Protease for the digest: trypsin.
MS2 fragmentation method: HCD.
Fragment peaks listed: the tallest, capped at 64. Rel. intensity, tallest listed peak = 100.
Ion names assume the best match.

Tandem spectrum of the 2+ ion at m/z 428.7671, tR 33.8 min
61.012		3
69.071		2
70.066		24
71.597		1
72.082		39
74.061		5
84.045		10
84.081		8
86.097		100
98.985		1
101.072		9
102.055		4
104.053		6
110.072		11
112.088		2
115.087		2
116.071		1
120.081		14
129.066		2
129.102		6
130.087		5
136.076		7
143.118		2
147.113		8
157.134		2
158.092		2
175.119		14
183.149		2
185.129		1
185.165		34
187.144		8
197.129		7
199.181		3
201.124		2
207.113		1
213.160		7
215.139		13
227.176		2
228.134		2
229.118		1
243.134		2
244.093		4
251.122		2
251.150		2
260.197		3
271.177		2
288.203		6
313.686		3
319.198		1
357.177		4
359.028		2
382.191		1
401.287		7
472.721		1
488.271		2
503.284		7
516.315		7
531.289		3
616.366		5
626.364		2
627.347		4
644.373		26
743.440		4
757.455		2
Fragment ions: 175.119 is y1, 288.203 is y2, 401.287 is y3, 516.315 is y4, 644.373 is y5, 743.440 is y6, 213.160 is b2, 158.092 is y1-17, 271.177 is y2-17, 626.364 is y5-18, 627.347 is y5-17, 313.686 is y5-18(2+), 185.165 is a2, 199.181 is internal IL-28, 201.124 is internal DI-28, 227.176 is internal IL, 228.134 is internal VQ, 229.118 is internal DI, 244.093 is internal QD, 357.177 is internal QDI, 72.082 is imm(V), 84.045 is imm(Q-17), 86.097 is imm(L/I), 101.072 is imm(Q), 112.088 is imm(R-17)
Best hit: LVQDILR, almost certain
Mods: none
Formula: C38H69N11O11
Intensity explained: 62%
Cleavages seen: 6 of 6